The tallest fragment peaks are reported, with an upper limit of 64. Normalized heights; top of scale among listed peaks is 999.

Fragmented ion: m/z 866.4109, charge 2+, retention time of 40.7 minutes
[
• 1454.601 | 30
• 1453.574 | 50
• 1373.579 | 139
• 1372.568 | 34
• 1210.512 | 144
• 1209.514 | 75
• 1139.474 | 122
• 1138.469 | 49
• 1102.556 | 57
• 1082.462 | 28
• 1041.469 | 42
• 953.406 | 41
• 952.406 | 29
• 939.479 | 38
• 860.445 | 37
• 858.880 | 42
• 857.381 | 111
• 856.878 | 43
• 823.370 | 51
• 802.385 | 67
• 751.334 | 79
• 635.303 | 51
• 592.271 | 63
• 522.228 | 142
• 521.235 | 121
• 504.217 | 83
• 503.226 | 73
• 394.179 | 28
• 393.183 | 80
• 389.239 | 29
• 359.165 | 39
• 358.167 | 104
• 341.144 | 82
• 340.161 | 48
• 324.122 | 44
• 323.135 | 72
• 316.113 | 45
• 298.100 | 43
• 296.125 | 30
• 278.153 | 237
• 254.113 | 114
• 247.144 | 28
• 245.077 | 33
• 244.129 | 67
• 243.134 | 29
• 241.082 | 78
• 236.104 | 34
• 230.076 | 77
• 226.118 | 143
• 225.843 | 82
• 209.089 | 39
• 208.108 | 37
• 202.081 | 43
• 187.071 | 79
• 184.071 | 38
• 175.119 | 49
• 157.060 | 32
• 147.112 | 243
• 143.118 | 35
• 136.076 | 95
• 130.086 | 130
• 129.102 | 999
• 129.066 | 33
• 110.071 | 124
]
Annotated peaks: {"147.11": "y1", "389.24": "y3", "939.48": "y8", "1102.56": "y9", "316.11": "b3", "129.10": "y1-H2O", "130.09": "y1-NH3", "241.08": "b2-H2O", "298.10": "b3-H2O", "110.07": "immonium H", "136.08": "immonium Y"}
Proposed sequence: EEGSQVYNDAHILEK (75%)
Precursor neutral mass: 1730.807 Da

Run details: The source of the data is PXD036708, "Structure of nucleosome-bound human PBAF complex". Sample: Homo sapiens. Enzyme: trypsin. The fragmentation method was HCD, and the measurements were made on Q Exactive.